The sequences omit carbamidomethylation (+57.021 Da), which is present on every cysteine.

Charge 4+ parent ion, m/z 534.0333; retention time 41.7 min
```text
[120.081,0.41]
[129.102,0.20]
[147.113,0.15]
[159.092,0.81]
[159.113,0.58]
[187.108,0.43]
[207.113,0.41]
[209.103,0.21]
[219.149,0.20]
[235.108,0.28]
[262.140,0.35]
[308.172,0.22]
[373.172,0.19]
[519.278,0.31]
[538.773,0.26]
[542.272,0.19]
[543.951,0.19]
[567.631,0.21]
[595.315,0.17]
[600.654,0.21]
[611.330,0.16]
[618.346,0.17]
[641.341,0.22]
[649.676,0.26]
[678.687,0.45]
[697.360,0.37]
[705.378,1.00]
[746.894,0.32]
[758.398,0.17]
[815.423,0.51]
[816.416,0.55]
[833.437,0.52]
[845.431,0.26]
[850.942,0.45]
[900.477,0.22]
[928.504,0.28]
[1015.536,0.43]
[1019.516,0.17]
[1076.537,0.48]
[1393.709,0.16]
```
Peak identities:
* 147.113 = y1
* 262.140 = y2
* 519.278 = y4
* 618.346 = y5
* 705.378 = y6
* 833.437 = y7
* 1019.516 = y8
* 1076.537 = y9
* 538.773 = y9 2+
* 595.315 = y10 2+
* 1393.709 = y12
* 697.360 = y12 2+
* 746.894 = y13 2+
* 815.423 = y14 2+
* 543.951 = y14 3+
* 850.942 = y15 2+
* 567.631 = y15 3+
* 900.477 = y16 2+
* 600.654 = y16 3+
* 649.676 = y17 3+
* 678.687 = y18 3+
* 187.108 = b2
* 641.341 = b6
* 758.398 = b14 2+
* 129.102 = y1-H2O
* 373.172 = y3-H2O
* 816.416 = y7-NH3
* 159.113 = a2
* 207.113 = internal SF-CO
* 209.103 = internal AH
* 235.108 = internal SF
* 308.172 = internal VAH
* 120.081 = imm(F)
* 159.092 = imm(W)
Best match: VSFVAHVGFLGWQSVKEDK
ID confidence: confident
PTMs: none
Error: -0.6 ppm
Share of listed intensity explained: 88%
Bonds covered: 16 of 18
Order not fixed by the main ion series: G8-F9, K16-E17

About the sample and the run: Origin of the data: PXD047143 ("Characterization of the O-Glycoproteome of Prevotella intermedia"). The origin of the sample is Prevotella intermedia ATCC 25611 = DSM 20706. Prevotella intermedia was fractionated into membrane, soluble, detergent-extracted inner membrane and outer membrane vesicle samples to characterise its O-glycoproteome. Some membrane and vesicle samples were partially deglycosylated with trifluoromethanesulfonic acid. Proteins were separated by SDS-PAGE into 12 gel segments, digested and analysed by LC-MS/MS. The enzyme used for digestion was trypsin. MS instrument: Orbitrap Fusion Lumos.